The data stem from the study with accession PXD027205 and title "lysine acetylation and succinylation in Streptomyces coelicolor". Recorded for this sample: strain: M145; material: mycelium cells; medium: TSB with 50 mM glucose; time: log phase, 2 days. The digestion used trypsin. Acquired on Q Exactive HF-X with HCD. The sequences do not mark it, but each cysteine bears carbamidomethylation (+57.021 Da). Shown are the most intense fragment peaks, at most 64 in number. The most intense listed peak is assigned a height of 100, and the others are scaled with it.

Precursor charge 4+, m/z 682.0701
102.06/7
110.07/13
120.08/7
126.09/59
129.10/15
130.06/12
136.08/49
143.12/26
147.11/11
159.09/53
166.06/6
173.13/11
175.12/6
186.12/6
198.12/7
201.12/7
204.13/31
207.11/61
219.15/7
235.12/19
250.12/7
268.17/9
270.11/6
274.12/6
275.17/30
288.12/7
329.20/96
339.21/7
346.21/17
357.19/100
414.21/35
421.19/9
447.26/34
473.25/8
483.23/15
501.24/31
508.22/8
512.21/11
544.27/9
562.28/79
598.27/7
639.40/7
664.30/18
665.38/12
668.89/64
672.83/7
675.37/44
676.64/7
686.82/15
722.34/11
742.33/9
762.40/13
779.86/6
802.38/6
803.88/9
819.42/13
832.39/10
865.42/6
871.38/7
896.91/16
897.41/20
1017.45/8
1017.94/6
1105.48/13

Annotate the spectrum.
immonium E (102.06) | immonium H (110.07) | immonium K(ac)-NH3 (126.09) | y1-H2O (129.10) | immonium Y (136.08) | immonium K(ac) (143.12) | y1 (147.11) | immonium W (159.09) | internal SL-CO (173.13) | y2-H2O (186.12) | internal SL (201.12) | y2 (204.13) | a2 (207.11) | internal PK[+42.0106] (268.17) | internal DTA-H2O (270.11) | internal WS (274.12) | y3 (275.17) | internal DTA (288.12) | y4 (346.21) | b3 (421.19) | y5 (447.26) | b4 (508.22) | y6-H2O (544.27) | y6 (562.28) | b15^3 (598.27) | y7 (675.37) | b11^2 (686.82) | b12^2 (722.34) | b6 (742.33) | y8 (762.40) | b13^2 (803.88) | y9 (819.42) | b14^2 (832.39) | b15^2 (896.91) | b15^2+i (897.41) | b9 (1105.48)

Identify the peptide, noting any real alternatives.
AYWSPHPEHPK[+42.0106]AYGENGSLDTAAGK - confident, 99%

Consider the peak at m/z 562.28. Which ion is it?
Ion y6 is the peak at m/z 562.28: the last 6 residues (DTAAGK), charge 1+.

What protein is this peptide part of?
Dehydrogenase (SCO3835, Q9XA29), residues 29 to 53.

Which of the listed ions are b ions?
b3, b4, b6, b9, b11, b12, b13, b14 and b15.

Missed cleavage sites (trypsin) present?
The peptide contains none.